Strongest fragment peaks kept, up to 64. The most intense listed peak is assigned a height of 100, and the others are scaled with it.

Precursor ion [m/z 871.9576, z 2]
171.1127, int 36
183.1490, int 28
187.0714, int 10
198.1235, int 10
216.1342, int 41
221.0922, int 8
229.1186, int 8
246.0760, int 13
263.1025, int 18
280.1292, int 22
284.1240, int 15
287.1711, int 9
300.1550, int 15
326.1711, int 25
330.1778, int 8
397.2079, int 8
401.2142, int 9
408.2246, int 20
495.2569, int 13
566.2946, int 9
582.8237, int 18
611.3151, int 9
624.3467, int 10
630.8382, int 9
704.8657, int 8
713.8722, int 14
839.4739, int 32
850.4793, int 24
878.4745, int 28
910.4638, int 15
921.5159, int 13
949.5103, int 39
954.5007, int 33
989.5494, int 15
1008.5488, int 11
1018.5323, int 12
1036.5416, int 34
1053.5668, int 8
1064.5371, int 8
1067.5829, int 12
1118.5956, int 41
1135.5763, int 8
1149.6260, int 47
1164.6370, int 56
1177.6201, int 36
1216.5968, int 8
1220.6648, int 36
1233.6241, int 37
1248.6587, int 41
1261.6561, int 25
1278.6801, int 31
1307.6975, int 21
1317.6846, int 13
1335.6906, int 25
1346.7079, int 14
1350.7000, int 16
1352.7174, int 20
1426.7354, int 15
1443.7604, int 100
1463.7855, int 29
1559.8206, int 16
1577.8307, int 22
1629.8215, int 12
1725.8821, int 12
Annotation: y2 280.1292, y3 408.2246, y4 495.2569, y5 566.2946, y9 989.5494, y10 1118.5956, y11 1233.6241, y12 1346.7079, y13 1443.7604, y15 1629.8215, b2 171.1127, b3 300.1550, b4 397.2079, b8 910.4638, b10 1064.5371, b11 1177.6201, b12 1248.6587, b13 1335.6906, b14 1463.7855, b15 1577.8307, y2-NH3 263.1025, y11-NH3 1216.5968, y13-NH3 1426.7354, y13-NH3 2+ 713.8722, b13-H2O 1317.6846, b15-H2O 1559.8206, a10 1036.5416, a11 1149.6260, a12 1220.6648, a13 1307.6975, int. GE 187.0714, int. SK-H2O 198.1235, int. SK 216.1342, int. ID 229.1186, int. GEP 284.1240, int. ASK 287.1711, int. PID 326.1711, int. SKN 330.1778, int. ASKN 401.2142, int. PIDER 611.3151
Interpretation: IGEPIDERGPIASKNF
Confidence: very strong, 99%
Other possibilities: none found
Mods: none
Monoisotopic mass: 1741.8999 Da
Error: +0.4 ppm
Explained intensity: 65%
Protein: ATP synthase subunit beta, mitochondrial (atp-2, P46561)
Taxon: Caenorhabditis elegans
Measured neutral mass: 1741.901 Da
Peptide ends: one end was not made by the enzyme
Residues whose order the peaks leave open: G9-P10

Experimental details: The specimen is from Caenorhabditis elegans. Recorded for this sample: strain: syp-4::ha(ie29); gfp::cosa-1(meIs8); genotype: HA-tagged SYP-4, GFP-tagged COSA-1; material: meiotic nuclei from germline; time: young adult (48 hours after L1); medium: peptone-enriched nematode growth medium with E. coli OP50; treatment: bait: anti-HA antibody (SYP-4::HA); extract: anti-HA immunoprecipitation, in-gel digestion. Digestion enzyme: chymotrypsin.